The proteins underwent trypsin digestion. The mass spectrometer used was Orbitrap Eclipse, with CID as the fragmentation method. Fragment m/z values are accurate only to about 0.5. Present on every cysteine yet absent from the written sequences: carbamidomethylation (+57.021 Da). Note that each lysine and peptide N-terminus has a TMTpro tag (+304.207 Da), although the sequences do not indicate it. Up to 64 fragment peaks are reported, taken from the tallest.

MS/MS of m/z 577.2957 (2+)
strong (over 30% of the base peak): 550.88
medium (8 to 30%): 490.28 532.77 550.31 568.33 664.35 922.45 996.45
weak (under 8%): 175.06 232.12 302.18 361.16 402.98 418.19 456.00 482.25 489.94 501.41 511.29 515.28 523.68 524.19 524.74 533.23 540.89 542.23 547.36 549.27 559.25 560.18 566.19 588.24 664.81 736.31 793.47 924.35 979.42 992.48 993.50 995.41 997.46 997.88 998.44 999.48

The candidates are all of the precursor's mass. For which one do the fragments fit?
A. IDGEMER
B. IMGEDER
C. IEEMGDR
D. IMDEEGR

Result: D, IMDEEGR. Counting the matched b and y ions gives 5 for A, 5 for B, 5 for C and 11 for D.

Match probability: 99%
Assigned peaks: 175.06 = y1+; 232.12 = y2+; 361.16 = y3+; 490.28 = y4+; 736.31 = y6+; 418.19 = b1+; 549.27 = b2+; 664.35 = b3+; 793.47 = b4+; 922.45 = b5+; 979.42 = b6+; 568.33 = parent-H2O++